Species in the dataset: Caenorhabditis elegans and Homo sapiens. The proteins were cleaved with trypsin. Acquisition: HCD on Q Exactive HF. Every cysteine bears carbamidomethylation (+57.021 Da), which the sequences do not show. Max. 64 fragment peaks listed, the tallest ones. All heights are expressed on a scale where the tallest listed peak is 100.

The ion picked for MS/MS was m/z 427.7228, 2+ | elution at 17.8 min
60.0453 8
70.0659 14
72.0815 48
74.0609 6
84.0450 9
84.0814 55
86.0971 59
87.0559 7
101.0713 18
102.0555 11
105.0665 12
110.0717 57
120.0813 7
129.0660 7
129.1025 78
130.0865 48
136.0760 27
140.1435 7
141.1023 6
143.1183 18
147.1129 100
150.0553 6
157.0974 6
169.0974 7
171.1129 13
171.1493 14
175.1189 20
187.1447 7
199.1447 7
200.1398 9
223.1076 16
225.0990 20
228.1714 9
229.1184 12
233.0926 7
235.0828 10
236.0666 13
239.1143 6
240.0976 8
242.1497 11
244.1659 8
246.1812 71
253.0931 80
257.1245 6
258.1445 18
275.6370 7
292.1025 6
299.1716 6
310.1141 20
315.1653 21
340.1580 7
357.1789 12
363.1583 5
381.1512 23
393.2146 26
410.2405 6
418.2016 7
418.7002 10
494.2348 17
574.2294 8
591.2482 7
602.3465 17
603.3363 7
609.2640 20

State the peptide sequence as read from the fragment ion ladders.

The precursor at m/z 427.7228 with charge 2+ has a neutral mass of 853.431 Da.

y series | from C-terminus | start H2O + H+ (19.018):
y1 147.1129: +128.0951 = K
y2 246.1812: +99.0683 = V
y? 602.3465: +356.1653 = an unresolved gap
Subtract the last y ion from the whole peptide (MH+): 252.09 = maybe D + H; order not shown

From the N-terminus, the b series, with one proton (1.007) as its origin:
b2 253.0931: +252.0858 = maybe D + H; order not shown
b3 310.1141: +57.0210 = G
b4 381.1512: +71.0371 = A
b5 494.2348: +113.0836 = L/I
b6 609.2640: +115.0292 = D
(MH+ - H2O) less the final b ion: 227.16 = maybe K + V; order not shown

Partial sequence: <gap 252.0858>GALDVK. Each L may be isoleucine.

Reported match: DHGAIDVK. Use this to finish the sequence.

252.0858 Da is DH, whose residues add up to 252.086.
Calculated mass 853.429 Da; observed 853.431 Da.

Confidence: high
Ions assigned:
m/z 72.08: imm(V)
m/z 84.08: imm(K-NH3)
m/z 86.10: imm(L/I)
m/z 101.07: internal-GA-CO
m/z 110.07: imm(H)
m/z 129.07: internal-GA
m/z 129.10: y1-H2O
m/z 130.09: y1-NH3
m/z 147.11: y1
m/z 225.10: a2
m/z 228.17: y2-H2O
m/z 229.12: internal-ID
m/z 235.08: b2-H2O
m/z 242.15: internal-GAI
m/z 246.18: y2
m/z 253.09: b2
m/z 292.10: b3-H2O
m/z 310.11: b3
m/z 357.18: internal-GAID
m/z 381.15: b4
m/z 494.23: b5
m/z 591.25: b6-H2O
m/z 602.35: y6
m/z 609.26: b6